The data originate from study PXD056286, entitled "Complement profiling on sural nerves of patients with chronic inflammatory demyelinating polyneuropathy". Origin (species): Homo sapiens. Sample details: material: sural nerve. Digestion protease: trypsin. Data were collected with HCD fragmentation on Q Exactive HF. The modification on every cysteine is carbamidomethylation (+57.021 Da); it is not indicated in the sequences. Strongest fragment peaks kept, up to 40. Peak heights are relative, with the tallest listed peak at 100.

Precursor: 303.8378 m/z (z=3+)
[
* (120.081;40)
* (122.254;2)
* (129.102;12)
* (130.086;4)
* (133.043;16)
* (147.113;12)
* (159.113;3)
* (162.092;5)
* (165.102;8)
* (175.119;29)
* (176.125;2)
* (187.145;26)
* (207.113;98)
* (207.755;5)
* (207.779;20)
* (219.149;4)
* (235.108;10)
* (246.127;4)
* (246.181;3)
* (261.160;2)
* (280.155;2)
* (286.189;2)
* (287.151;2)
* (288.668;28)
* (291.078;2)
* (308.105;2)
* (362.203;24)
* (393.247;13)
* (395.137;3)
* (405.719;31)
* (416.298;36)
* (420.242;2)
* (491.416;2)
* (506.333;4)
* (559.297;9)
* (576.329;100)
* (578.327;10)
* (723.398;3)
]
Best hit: VSFCLKR
Match confidence: 99%
PTMs: only the fixed ones
Formula: C40H68N12O10S
Calculated mass: 908.4902 Da
Intensity explained: 75%
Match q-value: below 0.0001
Protein's organism: Homo sapiens
Neutral mass: 908.492 Da
Ion assignments: 175.119 = y1 +R, 416.298 = y3 +LK, 576.329 = y4 +C, 288.668 = y4^2+, 723.398 = y5 +F, 362.203 = y5^2+, 405.719 = y6^2+ +S, 286.189 = y2-NH3, 559.297 = y4-NH3, 280.155 = y4-NH3^2+, 159.113 = a2, 207.113 = internal SF-CO, 235.108 = internal SF, 308.105 = internal FC, 395.137 = internal SFC, 120.081 = imm. F, 133.043 = imm. C(cam)